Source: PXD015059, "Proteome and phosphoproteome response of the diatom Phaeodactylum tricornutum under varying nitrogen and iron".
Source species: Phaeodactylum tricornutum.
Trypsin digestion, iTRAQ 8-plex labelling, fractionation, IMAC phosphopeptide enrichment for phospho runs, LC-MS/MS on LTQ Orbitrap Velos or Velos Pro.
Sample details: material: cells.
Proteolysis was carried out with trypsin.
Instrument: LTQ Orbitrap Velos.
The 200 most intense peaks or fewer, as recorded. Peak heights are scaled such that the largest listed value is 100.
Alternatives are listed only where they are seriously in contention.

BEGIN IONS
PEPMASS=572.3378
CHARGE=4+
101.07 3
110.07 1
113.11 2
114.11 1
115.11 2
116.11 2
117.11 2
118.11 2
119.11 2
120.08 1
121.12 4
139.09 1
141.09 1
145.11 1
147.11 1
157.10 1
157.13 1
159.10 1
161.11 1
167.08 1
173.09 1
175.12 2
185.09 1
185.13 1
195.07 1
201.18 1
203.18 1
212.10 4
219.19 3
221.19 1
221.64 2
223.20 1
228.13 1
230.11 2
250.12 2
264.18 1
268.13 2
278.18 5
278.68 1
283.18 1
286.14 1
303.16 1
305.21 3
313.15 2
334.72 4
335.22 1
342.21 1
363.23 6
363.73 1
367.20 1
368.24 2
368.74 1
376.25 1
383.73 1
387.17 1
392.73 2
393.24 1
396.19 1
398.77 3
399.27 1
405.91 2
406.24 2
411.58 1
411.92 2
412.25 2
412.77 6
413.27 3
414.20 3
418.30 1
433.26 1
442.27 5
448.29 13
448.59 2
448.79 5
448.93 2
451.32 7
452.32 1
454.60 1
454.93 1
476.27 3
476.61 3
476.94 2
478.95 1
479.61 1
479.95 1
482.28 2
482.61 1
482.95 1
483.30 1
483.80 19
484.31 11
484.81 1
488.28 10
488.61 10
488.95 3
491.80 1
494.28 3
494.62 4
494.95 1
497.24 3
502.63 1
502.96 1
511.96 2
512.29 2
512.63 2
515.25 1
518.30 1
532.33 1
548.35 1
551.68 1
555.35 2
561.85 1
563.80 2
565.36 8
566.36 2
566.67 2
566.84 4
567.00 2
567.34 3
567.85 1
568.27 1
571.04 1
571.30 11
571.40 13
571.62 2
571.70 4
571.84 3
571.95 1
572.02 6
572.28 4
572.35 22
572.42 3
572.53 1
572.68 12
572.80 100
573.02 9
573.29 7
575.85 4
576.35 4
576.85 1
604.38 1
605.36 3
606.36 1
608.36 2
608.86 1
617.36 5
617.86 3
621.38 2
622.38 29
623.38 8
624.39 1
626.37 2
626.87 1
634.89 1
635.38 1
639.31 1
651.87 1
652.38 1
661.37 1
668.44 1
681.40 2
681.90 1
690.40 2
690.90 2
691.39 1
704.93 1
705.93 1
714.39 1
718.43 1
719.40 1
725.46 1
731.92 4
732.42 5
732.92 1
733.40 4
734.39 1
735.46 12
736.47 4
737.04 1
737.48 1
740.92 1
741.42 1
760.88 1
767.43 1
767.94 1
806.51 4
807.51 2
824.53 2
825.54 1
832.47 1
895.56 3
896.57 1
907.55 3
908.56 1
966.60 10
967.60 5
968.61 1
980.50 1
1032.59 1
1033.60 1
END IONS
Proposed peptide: [+304.2054]-HLLGVAAPSTQTALGNK[+304.2054], probability 0.99
Modified residues: an iTRAQ 8-plex tag on the N-terminus and an iTRAQ 8-plex tag on K17 | Elemental formula: C87[13C]14H172N28[15N]2O29 | Theoretical neutral mass: 2285.3317 Da | Intensity explained: 47% | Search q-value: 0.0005 | Source protein: Uncharacterized protein (PHATRDRAFT_48198, B7G6B4) | Order not fixed by the main ion series: none
Ion assignments:
y1	451.32
y2	565.36
y2 2+	283.18
y3	622.38
y4	735.46
y4 2+	368.24
y5	806.51
y6	907.55
y7 2+	518.30
y12 2+	731.92
b1	442.27
b1 2+	221.64
b2	555.35
b2 2+	278.18
b3	668.44
b3 2+	334.72
b4	725.46
b4 2+	363.23
b5	824.53
b5 2+	412.77
b6	895.56
b6 2+	448.29
b7	966.60
b7 2+	483.80
b8 2+	532.33
b9 2+	575.85
b10 2+	626.37
b11 2+	690.40
b12 2+	740.92
y3-NH3	605.36
y4-NH3	718.43
y10-H2O 2+	651.87
b9-H2O 2+	566.84
b10-H2O 2+	617.36
b11-H2O 2+	681.40
b12-NH3 2+	732.42
b13-H2O 2+	767.43
b13-NH3 2+	767.94
internal GV	157.10
internal AL-CO	157.13
internal PS-H2O	167.08
internal TA	173.09
internal PS	185.09
internal AL	185.13
internal TQ-H2O	212.10
internal GVA	228.13
internal TQ	230.11
internal PST-H2O	268.13
internal PST	286.14
internal PSTQ	414.20
internal PSTQT	515.25
immonium Q	101.07
immonium H	110.07
cleaved tag	305.21
reporter ion	113.11
reporter ion	114.11
reporter ion	115.11
reporter ion	116.11
reporter ion	117.11
reporter ion	118.11
reporter ion	119.11
reporter ion	121.12
b2 2+ isotope	278.68
b3 2+ isotope	335.22
b4 2+ isotope	363.73
y4 2+ isotope	368.74
b5 2+ isotope	413.27
b6 2+ isotope	448.79
y1 isotope	452.32
b7 2+ isotope	484.31
b7 2+ 2nd isotope	484.81
y2 isotope	566.36
b9-H2O 2+ isotope	567.34
b9 2+ isotope	576.35
b9 2+ 2nd isotope	576.85
y3-NH3 isotope	606.36
b10-H2O 2+ isotope	617.86
y3 isotope	623.38
y3 2nd isotope	624.39
b10 2+ isotope	626.87
y10-H2O 2+ isotope	652.38
b11-H2O 2+ isotope	681.90
b11 2+ isotope	690.90
b12-NH3 2+ isotope	732.92
y4 isotope	736.47
b12 2+ isotope	741.42
y5 isotope	807.51
b5 isotope	825.54
b6 isotope	896.57
y6 isotope	908.56
b7 isotope	967.60
b7 2nd isotope	968.61